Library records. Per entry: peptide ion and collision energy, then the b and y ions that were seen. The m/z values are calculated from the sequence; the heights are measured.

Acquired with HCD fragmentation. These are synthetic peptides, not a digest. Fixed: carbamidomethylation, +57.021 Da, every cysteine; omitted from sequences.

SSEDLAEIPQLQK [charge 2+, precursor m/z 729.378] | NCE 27
• 147.11 → 4 <y1>
• 175.07 → 6 <b2>
• 275.17 → 5 <y2>
• 304.11 → 3 <b3>
• 388.26 → 8 <y3>
• 419.14 → 24 <b4>
• 516.31 → 2 <y4>
• 532.22 → 13 <b5>
• 603.26 → 10 <b6>
• 613.37 → 100 <y5>
• 726.45 → 32 <y6>
• 732.30 → 14 <b7>
• 845.39 → 8 <b8>
• 855.49 → 43 <y7>
• 926.53 → 66 <y8>
• 1039.61 → 12 <y9>
• 1070.50 → 1 <b10>
• 1154.64 → 12 <y10>
• 1183.58 → 1 <b11>
• 1283.68 → 2 <y11>
• 1311.64 → 1 <b12>

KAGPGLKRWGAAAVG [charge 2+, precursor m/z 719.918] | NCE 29
• 175.11 → 7 <y2>
• 200.14 → 6 <b2>
• 246.14 → 2 <y3>
• 257.16 → 5 <b3>
• 524.32 → 5 <b6>
• 526.31 → 3 <b10^2>
• 561.83 → 12 <b11^2>
• 591.84 → 8 <y12^2>
• 597.35 → 23 <b12^2>
• 620.35 → 42 <y13^2>
• 632.87 → 83 <b13^2>
• 655.87 → 30 <y14^2>
• 682.40 → 100 <b14^2>
• 787.42 → 9 <y8>
• 915.52 → 9 <y9>
• 1028.60 → 3 <y10>
• 1085.62 → 5 <y11>
• 1182.67 → 12 <y12>
• 1239.70 → 14 <y13>
• 1264.73 → 5 <b13>
• 1310.73 → 14 <y14>

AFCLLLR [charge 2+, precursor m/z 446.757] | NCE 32
• 175.12 → 14 <y1>
• 219.11 → 9 <b2>
• 288.20 → 9 <y2>
• 337.70 → 4 <y5^2>
• 379.14 → 6 <b3>
• 401.29 → 25 <y3>
• 411.24 → 1 <y6^2>
• 492.23 → 1 <b4>
• 514.37 → 41 <y4>
• 674.40 → 100 <y5>
• 821.47 → 5 <y6>

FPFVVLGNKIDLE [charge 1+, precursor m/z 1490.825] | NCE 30
• 245.13 → 70 <b2>
• 392.20 → 44 <b3>
• 491.27 → 91 <b4>
• 590.33 → 100 <b5>
• 703.42 → 81 <b6>
• 788.41 → 45 <y7>
• 874.48 → 38 <b8>
• 1002.58 → 70 <b9>
• 1115.66 → 76 <b10>
• 1230.69 → 100 <b11>
• 1343.77 → 73 <b12>

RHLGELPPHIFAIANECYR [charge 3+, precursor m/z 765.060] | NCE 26
• 175.12 → 6 <y1>
• 338.18 → 2 <y2>
• 353.70 → 6 <b6^2>
• 402.23 → 23 <b7^2>
• 450.76 → 3 <b8^2>
• 498.21 → 6 <y3>
• 519.29 → 100 <b9^2>
• 575.83 → 52 <b10^2>
• 593.32 → 10 <b5>
• 649.36 → 38 <b11^2>
• 684.88 → 50 <b12^2>
• 706.40 → 26 <b6>
• 741.30 → 16 <y5>
• 741.42 → 21 <b13^2>
• 776.94 → 16 <b14^2>
• 794.39 → 18 <y13^2>
• 812.34 → 27 <y6>
• 833.96 → 3 <b15^2>
• 850.93 → 3 <y14^2>
• 925.42 → 25 <y7>
• 996.46 → 27 <y8>
• 1037.56 → 9 <b9>
• 1069.04 → 3 <y18^2>
• 1143.53 → 58 <y9>
• 1256.61 → 18 <y10>

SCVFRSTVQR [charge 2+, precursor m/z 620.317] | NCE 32
• 175.12 → 100 <y1>
• 248.07 → 64 <b2>
• 303.18 → 9 <y2>
• 347.14 → 21 <b3>
• 373.72 → 3 <y6^2>
• 402.25 → 3 <y3>
• 494.21 → 3 <b4>
• 496.79 → 11 <y8^2>
• 503.29 → 8 <y4>
• 533.26 → 4 <b9^2>
• 576.80 → 4 <y9^2>
• 590.33 → 30 <y5>
• 650.31 → 13 <b5>
• 737.34 → 5 <b6>
• 838.39 → 11 <b7>
• 937.46 → 28 <b8>
• 1065.51 → 37 <b9>

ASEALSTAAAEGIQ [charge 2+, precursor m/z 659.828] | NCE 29
• 147.08 → 100 <y1>
• 159.08 → 2 <b2>
• 260.16 → 8 <y2>
• 288.12 → 9 <b3>
• 317.18 → 4 <y3>
• 359.16 → 11 <b4>
• 446.22 → 6 <y4>
• 472.24 → 6 <b5>
• 517.26 → 7 <y5>
• 588.30 → 6 <y6>
• 731.36 → 3 <b8>
• 760.38 → 3 <y8>
• 802.39 → 4 <b9>
• 873.43 → 3 <b10>
• 960.50 → 2 <y10>
• 1059.50 → 4 <b12>

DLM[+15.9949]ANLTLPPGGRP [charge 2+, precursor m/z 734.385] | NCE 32
• 229.12 → 3 <b2>
• 329.19 → 2 <y3>
• 376.15 → 14 <b3>
• 386.21 → 2 <y4>
• 447.19 → 4 <b4>
• 483.27 → 11 <y5>
• 561.23 → 4 <b5>
• 580.32 → 100 <y6>
• 674.32 → 7 <b6>
• 693.40 → 18 <y7>
• 775.37 → 2 <b7>
• 794.45 → 33 <y8>
• 888.45 → 1 <b8>
• 907.54 → 13 <y9>
• 1021.58 → 13 <y10>
• 1092.62 → 14 <y11>